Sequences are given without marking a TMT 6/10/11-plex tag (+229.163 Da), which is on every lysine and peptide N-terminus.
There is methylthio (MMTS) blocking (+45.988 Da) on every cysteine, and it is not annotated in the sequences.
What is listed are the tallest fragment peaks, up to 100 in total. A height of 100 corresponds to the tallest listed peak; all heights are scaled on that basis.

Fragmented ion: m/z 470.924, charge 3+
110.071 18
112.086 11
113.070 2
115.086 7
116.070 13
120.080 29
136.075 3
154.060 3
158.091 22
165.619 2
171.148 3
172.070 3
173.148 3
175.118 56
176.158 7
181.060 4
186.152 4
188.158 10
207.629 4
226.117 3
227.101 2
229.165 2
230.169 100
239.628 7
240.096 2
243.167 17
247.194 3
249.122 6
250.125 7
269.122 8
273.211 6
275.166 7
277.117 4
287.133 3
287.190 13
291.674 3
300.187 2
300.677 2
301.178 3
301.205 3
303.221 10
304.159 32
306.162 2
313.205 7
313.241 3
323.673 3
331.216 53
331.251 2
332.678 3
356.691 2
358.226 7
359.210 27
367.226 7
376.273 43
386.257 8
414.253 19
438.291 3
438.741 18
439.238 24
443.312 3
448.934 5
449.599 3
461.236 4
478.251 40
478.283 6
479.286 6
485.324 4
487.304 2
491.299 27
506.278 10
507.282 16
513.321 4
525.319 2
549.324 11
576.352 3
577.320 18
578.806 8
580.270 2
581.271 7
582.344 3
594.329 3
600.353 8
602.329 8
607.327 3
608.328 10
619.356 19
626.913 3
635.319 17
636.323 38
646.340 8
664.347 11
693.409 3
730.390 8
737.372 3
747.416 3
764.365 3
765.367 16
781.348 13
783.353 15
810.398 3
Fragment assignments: 376.273 -> y1 +K; 491.299 -> y2 +D; 619.356 -> y3 +Q; 747.416 -> y4 +Q; 331.216 -> b1 +T; 478.251 -> b2 +M[Oxidation]; 577.320 -> b3 +V; 664.347 -> b4 +S; 602.329 -> y3-17; 301.178 -> y3-18^2+; 730.390 -> y4-17; 414.253 -> b2-64; 513.321 -> b3-64; 600.353 -> b4-64; 646.340 -> b4-18; 303.221 -> a1; 549.324 -> a3; 230.169 -> intact tag
Best candidate: TM[Oxidation]VSQQDK [high]
Mods: oxidation on M2 | Chemical formula: C53[13C]8H105N13[15N]2O20S | Calculated monoisotopic mass: 1409.7590 Da | Bond coverage: 7 of 7 | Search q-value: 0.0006 | Organism: Rattus norvegicus | Observed mass: 1409.750 Da

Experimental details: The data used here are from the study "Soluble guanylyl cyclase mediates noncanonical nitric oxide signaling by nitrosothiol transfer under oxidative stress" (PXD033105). The study's record names Mus musculus and Rattus norvegicus. The enzyme used for digestion was trypsin. The peptides were measured on Q Exactive HF.